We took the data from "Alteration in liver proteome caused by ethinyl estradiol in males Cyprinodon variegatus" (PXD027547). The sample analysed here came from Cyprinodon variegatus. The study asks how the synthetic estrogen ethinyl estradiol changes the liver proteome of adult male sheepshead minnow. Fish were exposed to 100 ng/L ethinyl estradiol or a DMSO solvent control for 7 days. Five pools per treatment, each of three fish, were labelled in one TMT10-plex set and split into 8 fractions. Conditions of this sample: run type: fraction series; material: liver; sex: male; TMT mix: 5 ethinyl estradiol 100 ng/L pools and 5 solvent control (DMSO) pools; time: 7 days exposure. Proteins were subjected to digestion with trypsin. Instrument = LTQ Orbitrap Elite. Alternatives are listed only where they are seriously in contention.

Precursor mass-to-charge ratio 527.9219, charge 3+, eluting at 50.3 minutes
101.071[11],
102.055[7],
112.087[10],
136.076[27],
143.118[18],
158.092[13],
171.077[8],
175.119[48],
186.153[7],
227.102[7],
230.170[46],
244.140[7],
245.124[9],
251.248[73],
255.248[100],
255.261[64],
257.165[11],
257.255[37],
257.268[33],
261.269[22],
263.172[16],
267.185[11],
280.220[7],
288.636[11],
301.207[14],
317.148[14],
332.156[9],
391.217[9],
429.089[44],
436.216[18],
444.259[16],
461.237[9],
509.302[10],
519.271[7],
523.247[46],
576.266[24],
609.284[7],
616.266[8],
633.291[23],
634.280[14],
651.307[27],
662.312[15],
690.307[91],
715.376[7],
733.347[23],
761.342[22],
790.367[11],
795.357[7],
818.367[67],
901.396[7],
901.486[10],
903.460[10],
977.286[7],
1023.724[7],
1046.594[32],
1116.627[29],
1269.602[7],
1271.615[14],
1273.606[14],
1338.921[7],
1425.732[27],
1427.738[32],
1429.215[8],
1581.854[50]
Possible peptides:
1. [TMT6plex]-AC[Carbamidomethyl]DGGAGLQSSSSR	99%
Modifications: a TMT 6/10/11-plex tag on the N-terminus and carbamidomethylation on C2 | Elemental formula: C58[13C]4H105N20[15N]O25S | Theoretical neutral mass: 1580.7416 Da | Error: +1.5 ppm | Backbone bonds with an ion: 11 of 13 | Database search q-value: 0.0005 | Protein match: NIF3-like protein 1 (A0A3Q2CFW1) | Protein positions: 225-238 | Stretches of unproven order: none
Fragment ions: 101.071 is imm. Q | 112.087 is imm. R-NH3 | 158.092 is y1-NH3 | 175.119 is y1 | 230.170 is tag ion | 244.140 is y2-H2O | 245.124 is y2-NH3 | 301.207 is b1 | 317.148 is y6-H2O²⁺ | 332.156 is y3-NH3 | 436.216 is y4 | 461.237 is b2 | 523.247 is y5 | 576.266 is b3 | 633.291 is b4 | 634.280 is y6-NH3 | 651.307 is y6 | 662.312 is a5 | 690.307 is b5 | 733.347 is a6 | 761.342 is b6 | 790.367 is a7 | 818.367 is b7